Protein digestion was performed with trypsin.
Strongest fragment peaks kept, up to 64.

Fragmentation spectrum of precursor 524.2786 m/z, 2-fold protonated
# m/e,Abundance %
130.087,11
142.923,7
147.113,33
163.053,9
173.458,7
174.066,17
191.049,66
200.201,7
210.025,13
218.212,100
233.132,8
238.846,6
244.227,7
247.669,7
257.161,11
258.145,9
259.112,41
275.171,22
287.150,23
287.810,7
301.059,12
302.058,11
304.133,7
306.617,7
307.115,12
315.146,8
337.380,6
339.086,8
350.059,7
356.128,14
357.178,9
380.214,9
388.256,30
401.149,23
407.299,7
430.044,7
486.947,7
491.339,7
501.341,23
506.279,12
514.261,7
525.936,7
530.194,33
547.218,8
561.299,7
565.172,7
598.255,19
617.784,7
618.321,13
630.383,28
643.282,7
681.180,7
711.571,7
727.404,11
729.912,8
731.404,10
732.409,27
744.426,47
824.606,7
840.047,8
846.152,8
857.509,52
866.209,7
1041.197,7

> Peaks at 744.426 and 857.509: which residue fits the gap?
The match is leucine or isoleucine (L/I): gap 113.083, residue mass 113.084.

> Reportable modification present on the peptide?
Yes (carbamylation on the N-terminus and oxidation on M1).

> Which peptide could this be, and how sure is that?
1. (+43.01)-M(+15.99)INEILQK (90%)

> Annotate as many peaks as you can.
130.087	y1-NH3
147.113	y1
163.053	a1
191.049	b1
257.161	y2-H2O
258.145	y2-NH3
275.171	y2
304.133	b2
357.178	INE internal
388.256	y3
401.149	b3-NH3
501.341	y4
530.194	b4-NH3
547.218	b4
630.383	y5
643.282	b5-NH3
727.404	y6-NH3
744.426	y6
857.509	y7

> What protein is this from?
Ribosome-recycling factor (frr, Q3ZZC4), residues 1 to 8.